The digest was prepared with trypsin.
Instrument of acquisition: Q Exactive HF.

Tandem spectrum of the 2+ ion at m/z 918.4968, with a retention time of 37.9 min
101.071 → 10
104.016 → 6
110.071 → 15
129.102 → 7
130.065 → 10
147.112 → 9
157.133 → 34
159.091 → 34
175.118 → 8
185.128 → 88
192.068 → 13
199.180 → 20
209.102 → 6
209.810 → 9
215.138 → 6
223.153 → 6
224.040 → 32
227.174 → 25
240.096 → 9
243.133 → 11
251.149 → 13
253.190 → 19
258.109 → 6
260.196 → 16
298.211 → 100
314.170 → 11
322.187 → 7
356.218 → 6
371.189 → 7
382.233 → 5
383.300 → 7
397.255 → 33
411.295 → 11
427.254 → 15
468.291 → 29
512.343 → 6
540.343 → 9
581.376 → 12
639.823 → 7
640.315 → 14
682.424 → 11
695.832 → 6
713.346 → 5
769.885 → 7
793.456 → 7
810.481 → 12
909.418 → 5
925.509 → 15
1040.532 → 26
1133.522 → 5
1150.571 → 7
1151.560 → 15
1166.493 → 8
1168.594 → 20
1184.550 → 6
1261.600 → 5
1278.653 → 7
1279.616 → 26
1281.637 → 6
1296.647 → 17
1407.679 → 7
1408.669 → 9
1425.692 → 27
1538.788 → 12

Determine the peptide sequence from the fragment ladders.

From precursor m/z 918.4968 and charge 2+, the neutral mass comes to 1834.979 Da.

y series, read from the C-terminus, starting from water plus a proton (19.018):
y1 147.112: +128.094 = K
y2 260.196: +113.084 = L/I
y3 397.255: +137.059 = H
y4 468.291: +71.036 = A
y5 581.376: +113.085 = L/I
y6 682.424: +101.048 = T
y7 810.481: +128.057 = Q
y8 925.509: +115.028 = D
y9 1040.532: +115.023 = D
y10 1168.594: +128.062 = Q
y11 1296.647: +128.053 = Q
y12 1425.692: +129.045 = E
y13 1538.788: +113.096 = L/I
Subtracting the last y ion from MH+: 297.20 = an open gap

b series, N-terminal end first, starting from the mass of a proton (1.007):
b2 185.128: +184.121 = maybe A + L/I; order not shown
b3 298.211: +113.083 = L/I
b4 411.295: +113.084 = L/I
b5 540.343: +129.048 = E

Partial sequence: <gap 184.121>LLEQQDDQTLAHLK. L is written for L/I.

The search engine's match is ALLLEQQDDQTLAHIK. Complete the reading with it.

Gap 184.121 -> AL (184.121)
Calculated mass 1834.979 Da; observed 1834.979 Da.

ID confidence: 0.99
Peak identities:
147.112,y(1) +K
260.196,y(2) +I
397.255,y(3) +H
468.291,y(4) +A
581.376,y(5) +L
682.424,y(6) +T
810.481,y(7) +Q
925.509,y(8) +D
1040.532,y(9) +D
1168.594,y(10) +Q
1296.647,y(11) +Q
1425.692,y(12) +E
713.346,y(12)++
1538.788,y(13) +L
769.885,y(13)++
185.128,b(2) +AL
298.211,b(3) +L
411.295,b(4) +L
540.343,b(5) +E
129.102,y(1)-H2O
793.456,y(7)-NH3
1150.571,y(10)-H2O
1151.560,y(10)-NH3
1278.653,y(11)-H2O
1279.616,y(11)-NH3
639.823,y(11)-H2O++
640.315,y(11)-NH3++
1407.679,y(12)-H2O
1408.669,y(12)-NH3
157.133,a(2)
383.300,a(4)
512.343,a(5)
199.180,int(LL-CO)
209.102,int(AH)
215.138,int(TL)
223.153,int(HI-CO)
227.174,int(LL)
240.096,int(EQ-H2O)
243.133,int(LE)
251.149,int(HI)
258.109,int(EQ)
322.187,int(LAH)
356.218,int(LLE)
371.189,int(LEQ)
101.071,Q immonium
110.071,H immonium